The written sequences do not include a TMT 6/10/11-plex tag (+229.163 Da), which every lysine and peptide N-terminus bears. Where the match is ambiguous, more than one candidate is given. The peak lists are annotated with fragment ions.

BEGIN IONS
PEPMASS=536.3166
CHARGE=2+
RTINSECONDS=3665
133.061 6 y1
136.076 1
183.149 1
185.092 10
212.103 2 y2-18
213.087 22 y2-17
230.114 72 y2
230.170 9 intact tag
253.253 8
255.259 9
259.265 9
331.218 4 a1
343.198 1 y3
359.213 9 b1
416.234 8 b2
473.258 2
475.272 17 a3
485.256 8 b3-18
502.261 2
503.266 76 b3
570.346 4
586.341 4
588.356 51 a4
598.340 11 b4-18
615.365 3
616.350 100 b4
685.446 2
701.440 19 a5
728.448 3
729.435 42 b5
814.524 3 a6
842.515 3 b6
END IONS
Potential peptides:
* EGSLLLPN (confidence 0.99)
Modified residues: only the fixed ones | Formula: C45[13C]4H83N10[15N]O15 | Calculated mass: 1070.6175 Da | Mass error: +1.1 ppm | Explained intensity: 89% | Bonds covered: 7 of 7 | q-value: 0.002 | Measured neutral mass: 1070.619 Da | Peptide ends: one end was not made by the enzyme

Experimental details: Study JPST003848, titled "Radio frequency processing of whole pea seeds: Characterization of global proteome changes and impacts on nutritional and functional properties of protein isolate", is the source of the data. Organism: Lathyrus oleraceus subsp. oleraceus. Conditions of this sample: material: seed protein isolate. Proteolysis was carried out with trypsin. Note that the instrument was Q Exactive.